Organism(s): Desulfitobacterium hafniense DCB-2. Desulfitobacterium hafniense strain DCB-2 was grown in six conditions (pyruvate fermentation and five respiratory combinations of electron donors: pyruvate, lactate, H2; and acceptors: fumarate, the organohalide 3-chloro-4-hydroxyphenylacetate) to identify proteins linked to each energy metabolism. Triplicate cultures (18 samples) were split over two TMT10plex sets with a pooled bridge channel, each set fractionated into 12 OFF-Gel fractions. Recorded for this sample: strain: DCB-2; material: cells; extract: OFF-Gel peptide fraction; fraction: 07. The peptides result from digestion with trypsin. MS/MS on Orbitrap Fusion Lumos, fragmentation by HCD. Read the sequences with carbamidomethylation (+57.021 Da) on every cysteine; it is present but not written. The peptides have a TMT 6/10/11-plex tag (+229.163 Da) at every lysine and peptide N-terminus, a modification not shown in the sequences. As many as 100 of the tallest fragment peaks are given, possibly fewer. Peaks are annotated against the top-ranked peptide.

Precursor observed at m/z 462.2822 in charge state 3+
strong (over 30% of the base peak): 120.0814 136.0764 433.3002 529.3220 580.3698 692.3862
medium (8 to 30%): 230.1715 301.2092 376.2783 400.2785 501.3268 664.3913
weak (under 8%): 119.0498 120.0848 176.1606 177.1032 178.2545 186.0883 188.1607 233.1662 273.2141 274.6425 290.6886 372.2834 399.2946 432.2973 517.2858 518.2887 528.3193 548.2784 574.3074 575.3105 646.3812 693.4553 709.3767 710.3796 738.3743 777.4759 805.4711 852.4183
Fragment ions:
376.28 → y1 +K
433.30 → y2 +G
580.37 → y3 +F
290.69 → y3++
693.46 → y4 +L
301.21 → b1 +A
400.28 → b2 +V
529.32 → b3 +E
692.39 → b4 +Y
805.47 → b5 +L
273.21 → a1
372.28 → a2
501.33 → a3
664.39 → a4
777.48 → a5
120.08 → F immonium
136.08 → Y immonium
230.17 → intact tag
Sequences that fit:
1. AVEYLFGK: 99%
Calculated monoisotopic mass: 1383.8168 Da
Mass error: +5.8 ppm
Explained intensity: 90%
From protein: Amino acid carrier protein (Dhaf_4884, B8G0E2)
Observed mass: 1383.825 Da